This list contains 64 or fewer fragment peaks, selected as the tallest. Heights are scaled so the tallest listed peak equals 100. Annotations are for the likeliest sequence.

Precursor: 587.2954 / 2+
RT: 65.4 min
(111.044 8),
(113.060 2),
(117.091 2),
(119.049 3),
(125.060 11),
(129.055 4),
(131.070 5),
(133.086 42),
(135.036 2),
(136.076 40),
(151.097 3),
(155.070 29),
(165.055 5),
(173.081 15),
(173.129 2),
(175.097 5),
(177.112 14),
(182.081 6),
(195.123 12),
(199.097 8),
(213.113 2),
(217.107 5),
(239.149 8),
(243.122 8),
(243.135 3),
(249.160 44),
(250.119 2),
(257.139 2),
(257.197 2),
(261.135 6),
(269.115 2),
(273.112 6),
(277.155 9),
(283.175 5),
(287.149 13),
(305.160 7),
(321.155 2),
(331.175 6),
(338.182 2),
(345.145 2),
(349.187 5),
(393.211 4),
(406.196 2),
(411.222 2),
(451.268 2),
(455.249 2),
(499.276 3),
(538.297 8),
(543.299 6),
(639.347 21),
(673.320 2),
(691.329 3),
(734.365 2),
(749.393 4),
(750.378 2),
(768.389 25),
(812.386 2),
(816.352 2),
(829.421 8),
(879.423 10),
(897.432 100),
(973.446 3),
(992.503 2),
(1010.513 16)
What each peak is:
182.081  y1
338.182  y2
451.268  y3
538.297  y4
639.347  y5
768.389  y6
897.432  y7
1010.513  y8
277.155  b2
406.196  b3
992.503  b8
321.155  y2-NH3
261.135  y4-NH3²⁺
750.378  y6-H2O
879.423  y7-H2O
249.160  a2
243.135  int(LE)
136.076  immonium Y
Proposed sequence: YLEETSIRY
Certainty: 0.99
Other contenders: n/a
Calculated mass: 1172.5714 Da
Precursor error: +4.2 ppm
Explained intensity: 51%
Backbone bonds with an ion: 8 of 8
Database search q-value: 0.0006
Source protein: Death effector domain-containing protein (DEDD, O75618)
Neutral mass: 1172.576 Da

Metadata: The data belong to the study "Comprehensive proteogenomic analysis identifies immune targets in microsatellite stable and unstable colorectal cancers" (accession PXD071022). This one is from Homo sapiens. Conditions of this sample: material: primary tumor tissue (rectum); clinical group: rectum adenocarcinoma; extract: HLA class I peptides (W6/32 immunoprecipitation). Digestion: none; peptides measured without protease treatment. The measurements were made on Orbitrap Ascend.